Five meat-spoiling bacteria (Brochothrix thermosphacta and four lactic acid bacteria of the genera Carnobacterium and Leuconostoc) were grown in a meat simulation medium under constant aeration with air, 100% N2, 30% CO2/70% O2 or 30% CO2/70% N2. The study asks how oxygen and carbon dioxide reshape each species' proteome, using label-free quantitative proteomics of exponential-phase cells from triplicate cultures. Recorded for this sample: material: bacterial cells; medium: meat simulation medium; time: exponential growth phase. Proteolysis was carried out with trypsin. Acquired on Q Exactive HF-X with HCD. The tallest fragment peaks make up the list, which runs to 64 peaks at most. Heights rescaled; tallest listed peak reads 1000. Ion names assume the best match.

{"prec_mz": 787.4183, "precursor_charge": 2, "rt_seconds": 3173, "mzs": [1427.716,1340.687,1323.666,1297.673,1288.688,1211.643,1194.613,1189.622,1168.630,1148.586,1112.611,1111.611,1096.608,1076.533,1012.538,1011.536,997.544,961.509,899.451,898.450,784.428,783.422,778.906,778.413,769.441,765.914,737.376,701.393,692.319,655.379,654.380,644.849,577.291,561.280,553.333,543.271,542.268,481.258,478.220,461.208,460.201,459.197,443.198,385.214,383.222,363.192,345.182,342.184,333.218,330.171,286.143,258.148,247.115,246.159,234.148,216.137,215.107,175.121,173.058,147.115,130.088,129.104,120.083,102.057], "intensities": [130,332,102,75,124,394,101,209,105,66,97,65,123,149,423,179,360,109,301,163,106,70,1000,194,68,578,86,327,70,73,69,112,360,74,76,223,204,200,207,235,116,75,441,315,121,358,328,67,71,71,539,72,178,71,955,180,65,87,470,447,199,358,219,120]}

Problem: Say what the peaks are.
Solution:
147.115 → y1 +K
234.148 → y2 +S
363.192 → y3 +E
478.220 → y4 +D
577.291 → y5 +V
692.319 → y6 +D
961.509 → y8 +RL
481.258 → y8 2+
1076.533 → y9 +D
1189.622 → y10 +I
1288.688 → y11 +V
644.849 → y11 2+
701.393 → y12 2+ +I
173.058 → b1 +(carb)-E
286.143 → b2 +I
385.214 → b3 +V
997.544 → b8
1096.608 → b9 +V
1211.643 → b10 +D
1340.687 → b11 +E
1427.716 → b12 +S
129.104 → y1-H2O
130.088 → y1-NH3
216.137 → y2-H2O
345.182 → y3-H2O
1194.613 → b10-NH3
1323.666 → b11-NH3
258.148 → a2
778.413 → precursor-H2O 2+
778.906 → precursor-NH3 2+
215.107 → internal DV
102.057 → E immonium

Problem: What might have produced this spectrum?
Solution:
* (carb)-EIVIDRLDVDESK (very likely)

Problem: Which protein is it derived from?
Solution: Acyl carrier protein (acpA, A0A1D2KVW7, Brochothrix thermosphacta), residues 11 to 23.

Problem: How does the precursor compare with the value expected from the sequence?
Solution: Compared with the calculated m/z (787.4070), the error amounts to +14.3 ppm.

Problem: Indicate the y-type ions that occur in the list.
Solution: y1, y2, y3, y4, y5, y6, y8, y9, y10, y11 and y12.